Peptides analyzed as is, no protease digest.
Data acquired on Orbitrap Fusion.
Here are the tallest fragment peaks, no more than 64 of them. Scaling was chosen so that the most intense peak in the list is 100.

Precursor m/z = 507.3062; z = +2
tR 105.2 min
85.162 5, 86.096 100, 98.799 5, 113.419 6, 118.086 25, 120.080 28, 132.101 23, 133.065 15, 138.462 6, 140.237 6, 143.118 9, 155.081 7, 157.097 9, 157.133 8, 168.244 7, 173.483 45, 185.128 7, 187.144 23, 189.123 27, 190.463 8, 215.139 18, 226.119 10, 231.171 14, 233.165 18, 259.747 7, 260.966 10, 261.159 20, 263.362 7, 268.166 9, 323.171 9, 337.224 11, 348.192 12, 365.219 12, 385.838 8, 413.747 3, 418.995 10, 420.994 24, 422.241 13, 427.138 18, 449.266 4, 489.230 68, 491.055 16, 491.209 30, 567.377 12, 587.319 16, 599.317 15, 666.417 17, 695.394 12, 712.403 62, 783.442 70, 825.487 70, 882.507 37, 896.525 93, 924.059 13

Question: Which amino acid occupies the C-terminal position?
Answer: That is valine (V).

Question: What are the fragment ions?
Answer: y1 at 118.086, y2 at 189.123, y7 at 666.417, b2 at 261.159, b3 at 348.192, b6 at 599.317, b7 at 712.403, b8 at 825.487, b9 at 896.525, a2 at 233.165, internal PG at 155.081, internal LA-CO at 157.133, internal LA at 185.128, internal PGL at 268.166, internal PPGL at 365.219, imm(L/I) at 86.096, imm(F) at 120.080

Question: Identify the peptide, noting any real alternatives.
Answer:
  FLSPPGLLAV | 0.99

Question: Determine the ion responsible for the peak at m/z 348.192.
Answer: The peak at m/z 348.192 is the ion b3, which here means the first 3 residues (FLS), charge 1+.